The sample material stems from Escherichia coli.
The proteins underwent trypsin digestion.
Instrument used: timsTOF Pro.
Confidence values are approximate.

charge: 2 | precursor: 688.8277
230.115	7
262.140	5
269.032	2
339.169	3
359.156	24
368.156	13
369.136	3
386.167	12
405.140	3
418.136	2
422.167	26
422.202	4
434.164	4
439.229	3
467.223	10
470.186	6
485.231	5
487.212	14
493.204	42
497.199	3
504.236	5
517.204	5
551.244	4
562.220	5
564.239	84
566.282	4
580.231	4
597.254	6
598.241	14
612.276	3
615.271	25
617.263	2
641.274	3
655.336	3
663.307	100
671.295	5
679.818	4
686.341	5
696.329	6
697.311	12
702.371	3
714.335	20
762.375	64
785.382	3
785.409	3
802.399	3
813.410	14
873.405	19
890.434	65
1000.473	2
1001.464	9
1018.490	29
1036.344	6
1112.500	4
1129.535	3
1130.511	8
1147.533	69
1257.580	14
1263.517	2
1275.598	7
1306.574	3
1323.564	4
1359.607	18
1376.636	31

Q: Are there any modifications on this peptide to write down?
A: Yep: carbamidomethylation on C10.

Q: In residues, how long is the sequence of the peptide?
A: The peptide is 12 residues long.

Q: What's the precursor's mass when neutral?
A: Using (m/z − 1.00728) × 2, the mass is 1375.641 Da.

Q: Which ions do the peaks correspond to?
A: y2 +DK (262.14) | y3 +C(cam) (422.17) | y4 +A (493.20) | y5 +A (564.24) | y6 +V (663.31) | y7 +V (762.38) | y8 +Q (890.43) | y9 +Q (1018.49) | y10 +E (1147.53) | y11 +Q (1275.60) | b2 +TQ (230.12) | b3 +E (359.16) | b4 +Q (487.21) | b5 +Q (615.27) | b6 +V (714.34) | b7 +V (813.41) | y3-17 (405.14) | y8-17 (873.41) | y9-18 (1000.47) | y9-17 (1001.46) | y10-18 (1129.54) | y10-17 (1130.51) | y11-18 (1257.58) | b4-17 (470.19) | b5-18 (597.25) | b5-17 (598.24) | b6-18 (696.33) | b6-17 (697.31) | a6 (686.34) | a7 (785.41) | precursor-18^2+ (679.82) | precursor (1376.64) | int(QEQ-18) (368.16) | int(QEQ) (386.17) | int(AAC(cam)D) (418.14) | int(EQQV) (485.23)

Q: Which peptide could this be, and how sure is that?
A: TQEQQVVAAC(cam)DK
Assignment confidence: confident